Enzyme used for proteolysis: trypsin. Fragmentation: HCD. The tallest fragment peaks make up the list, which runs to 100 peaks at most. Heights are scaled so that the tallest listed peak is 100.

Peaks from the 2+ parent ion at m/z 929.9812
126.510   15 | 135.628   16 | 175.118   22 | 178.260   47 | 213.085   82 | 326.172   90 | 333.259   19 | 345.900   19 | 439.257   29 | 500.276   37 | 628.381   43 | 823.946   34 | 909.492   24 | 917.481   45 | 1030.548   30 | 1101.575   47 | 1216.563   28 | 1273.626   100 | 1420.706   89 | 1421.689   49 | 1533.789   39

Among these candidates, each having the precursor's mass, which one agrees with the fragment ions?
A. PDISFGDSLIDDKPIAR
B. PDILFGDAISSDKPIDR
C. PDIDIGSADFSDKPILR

The peptide is PDILFGDAISSDKPIDR (B). Per candidate, the matched b and y ions number 5 for A, 13 for B and 5 for C.

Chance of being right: 0.99
Fragment annotation: {"1273.626": "y(12)", "326.172": "b(3)", "1420.706": "y(13)", "213.085": "b(2)", "1101.575": "y(10)", "917.481": "y(8)", "628.381": "y(5)", "1533.789": "y(14)", "500.276": "y(4)", "823.946": "y(15)^2", "1030.548": "y(9)", "439.257": "b(4)", "175.118": "y(1)"}